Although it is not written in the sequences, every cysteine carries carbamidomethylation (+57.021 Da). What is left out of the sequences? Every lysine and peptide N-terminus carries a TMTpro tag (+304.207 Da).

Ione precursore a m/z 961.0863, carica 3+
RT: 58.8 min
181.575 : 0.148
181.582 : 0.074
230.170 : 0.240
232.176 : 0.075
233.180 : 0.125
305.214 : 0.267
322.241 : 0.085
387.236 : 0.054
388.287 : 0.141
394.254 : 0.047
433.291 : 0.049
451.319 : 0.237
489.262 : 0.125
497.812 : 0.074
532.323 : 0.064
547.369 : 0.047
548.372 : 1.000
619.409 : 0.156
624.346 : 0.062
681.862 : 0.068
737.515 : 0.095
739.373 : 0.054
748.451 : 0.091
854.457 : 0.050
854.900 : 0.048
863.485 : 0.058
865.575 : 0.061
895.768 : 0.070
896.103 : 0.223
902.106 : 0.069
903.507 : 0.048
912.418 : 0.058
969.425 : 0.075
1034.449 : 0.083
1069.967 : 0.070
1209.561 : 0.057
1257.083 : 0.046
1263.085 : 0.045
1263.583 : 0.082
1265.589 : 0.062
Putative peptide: KQES[Phospho]S[Phospho]DDDDDDDEAPK
Match probability: 0.99
Competing matches: nothing close
Mods: phosphorylation on S4 and phosphorylation on S5; Calculated mass: 2880.2409 Da; Mass error: -1.3 ppm; Share of listed intensity explained: 47%; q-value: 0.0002; Protein match: Chromodomain-helicase-DNA-binding protein 2 (Chd2, E9PZM4); Protein positions: 204-219; Species: Mus musculus
Peak assignments:
y2: 548.372
cleaved tag: 305.214
y1: 451.319
y3: 619.409
b1: 737.515
y4: 748.451
b3^2+: 497.812
b4-H3PO4^2+: 532.323
b2: 865.575
y5: 863.485
b2^2+: 433.291

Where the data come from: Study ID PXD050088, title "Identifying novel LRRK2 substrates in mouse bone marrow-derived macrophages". The sample was taken from Mus musculus. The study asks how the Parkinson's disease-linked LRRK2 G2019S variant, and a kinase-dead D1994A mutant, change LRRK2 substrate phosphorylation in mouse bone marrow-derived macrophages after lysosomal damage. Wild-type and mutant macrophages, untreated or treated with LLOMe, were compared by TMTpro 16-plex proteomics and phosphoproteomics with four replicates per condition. The sample: material: bone marrow-derived macrophages. The sample was digested using trypsin. The mass spectrometer used was Orbitrap Eclipse, with HCD as the fragmentation method.